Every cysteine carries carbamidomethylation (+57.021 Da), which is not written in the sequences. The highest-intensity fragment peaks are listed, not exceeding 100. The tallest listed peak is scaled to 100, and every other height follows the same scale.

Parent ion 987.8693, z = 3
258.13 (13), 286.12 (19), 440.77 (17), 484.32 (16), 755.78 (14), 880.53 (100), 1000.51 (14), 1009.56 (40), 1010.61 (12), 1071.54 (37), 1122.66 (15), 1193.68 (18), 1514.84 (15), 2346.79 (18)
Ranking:
1. APALGGSFAGLEPMGLLWALEPEK[Acetyl]PLVR	0.60
Observed mass: 2960.586 Da
Peak assignments:
mz,ion
484.32,y4
880.53,y7
440.77,y7 2+
1009.56,y8
1122.66,y9
1193.68,y10
1071.54,b12
258.13,WA internal
286.12,PMG internal

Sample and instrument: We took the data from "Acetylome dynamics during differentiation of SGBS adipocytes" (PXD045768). Sample organism: Homo sapiens. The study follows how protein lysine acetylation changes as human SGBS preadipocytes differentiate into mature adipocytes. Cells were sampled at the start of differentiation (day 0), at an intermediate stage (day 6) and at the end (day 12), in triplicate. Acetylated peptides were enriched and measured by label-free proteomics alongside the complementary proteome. Recorded for this sample: strain: SGBS; material: differentiating adipocytes (cells); treatment: adipogenic differentiation; extract: acetyl-lysine immunoaffinity enriched peptides. The peptides come from proteins digested with trypsin. Recorded on Q Exactive HF.